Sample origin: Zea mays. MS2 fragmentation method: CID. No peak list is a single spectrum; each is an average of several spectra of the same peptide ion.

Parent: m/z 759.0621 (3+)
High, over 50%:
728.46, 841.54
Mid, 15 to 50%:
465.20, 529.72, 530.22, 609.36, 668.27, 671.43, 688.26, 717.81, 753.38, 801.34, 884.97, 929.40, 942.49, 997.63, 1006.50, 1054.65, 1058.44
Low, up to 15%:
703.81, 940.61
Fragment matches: 671.43 = y6 | 728.46 = y7 +G | 841.54 = y8 +I | 940.61 = y9 +V | 997.63 = y10 +G | 1054.65 = y11 +G | 609.36 = y12^2 +Y | 688.26 = b6 | 801.34 = b7 +L | 929.40 = b8 +Q | 465.20 = b8^2 | 1058.44 = b9 +E | 529.72 = b9^2 | 668.27 = b12^2 +YGG | 717.81 = b13^2 +V | 753.38 = precursor-NH3^3 | 530.22 = b9^2+i
ID: DHNYSALQEYGGVIGLANLLK (confidence 0.99)
Elemental formula: C102H159N27O32; Bond coverage: 10 of 20